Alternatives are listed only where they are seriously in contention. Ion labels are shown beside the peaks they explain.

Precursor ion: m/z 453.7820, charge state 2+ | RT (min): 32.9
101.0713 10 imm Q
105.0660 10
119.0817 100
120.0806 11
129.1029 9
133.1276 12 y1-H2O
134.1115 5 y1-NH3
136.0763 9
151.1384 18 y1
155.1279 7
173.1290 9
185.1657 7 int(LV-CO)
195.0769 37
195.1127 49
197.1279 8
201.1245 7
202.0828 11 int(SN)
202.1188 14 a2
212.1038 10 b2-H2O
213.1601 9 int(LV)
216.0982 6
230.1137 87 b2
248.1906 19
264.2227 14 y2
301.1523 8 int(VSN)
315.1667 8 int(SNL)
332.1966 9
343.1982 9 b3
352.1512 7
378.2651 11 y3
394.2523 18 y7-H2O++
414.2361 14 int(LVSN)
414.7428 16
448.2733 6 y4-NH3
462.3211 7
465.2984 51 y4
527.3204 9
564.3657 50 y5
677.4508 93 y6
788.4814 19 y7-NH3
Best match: TQLVSNLK[Label:2H(4)]
Match confidence: high
Formula: C39H67[2H]4N11O13; Calculated mass: 905.5484 Da; Mass error: +1.2 ppm; Explained intensity: 60%; Cleavages seen: 6 of 7; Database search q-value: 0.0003; Organism: Homo sapiens; Order taken from the database: T1-Q2

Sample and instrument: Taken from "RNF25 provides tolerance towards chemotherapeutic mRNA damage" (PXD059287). organism=Homo sapiens. SILAC HAP1 lysates (RIPA, 500 mM NaCl, sonication) pooled 1:1:1, acetone precipitated, trypsin digested; diGly antibody or TiO2 enrichment, SCX fractionation, StageTips; nanoLC C18 55 cm, DDA top15 HCD on Orbitrap. The sample: strain: HAP1; material: cells; dose: 5 µM; time: 4 hours; extract: diGly (ubiquitin remnant) peptide enrichment. The digest was prepared with trypsin. Peptides were fragmented with HCD and the spectra were recorded on Q Exactive Plus.